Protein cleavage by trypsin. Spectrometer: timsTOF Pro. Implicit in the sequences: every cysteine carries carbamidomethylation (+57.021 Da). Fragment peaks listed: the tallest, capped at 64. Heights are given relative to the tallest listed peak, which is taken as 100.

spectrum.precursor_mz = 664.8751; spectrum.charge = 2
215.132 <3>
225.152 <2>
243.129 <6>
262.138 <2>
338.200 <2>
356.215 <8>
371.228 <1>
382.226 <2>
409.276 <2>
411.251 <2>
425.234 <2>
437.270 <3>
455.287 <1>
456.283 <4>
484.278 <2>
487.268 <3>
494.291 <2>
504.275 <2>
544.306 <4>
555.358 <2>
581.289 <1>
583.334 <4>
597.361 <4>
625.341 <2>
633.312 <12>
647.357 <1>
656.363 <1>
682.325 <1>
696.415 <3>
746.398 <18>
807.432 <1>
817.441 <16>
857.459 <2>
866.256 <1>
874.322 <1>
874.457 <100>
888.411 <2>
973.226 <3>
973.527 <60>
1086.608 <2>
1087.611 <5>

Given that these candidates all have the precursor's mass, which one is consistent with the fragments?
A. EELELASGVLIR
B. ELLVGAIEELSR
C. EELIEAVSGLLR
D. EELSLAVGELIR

B. Ion matches (b and y): 0 for A, 11 for B, 0 for C and 0 for D.

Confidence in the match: near certain, 99%
Fragment matches: 243.129 -> b2, 338.200 -> b3-18, 356.215 -> b3, 437.270 -> b4-18, 455.287 -> b4, 487.268 -> y9^2, 494.291 -> b5-18, 504.275 -> y4, 583.334 -> b6, 633.312 -> y5, 656.363 -> parent-17^2, 696.415 -> b7, 746.398 -> y6, 817.441 -> y7, 874.457 -> y8, 973.527 -> y9, 1086.608 -> y10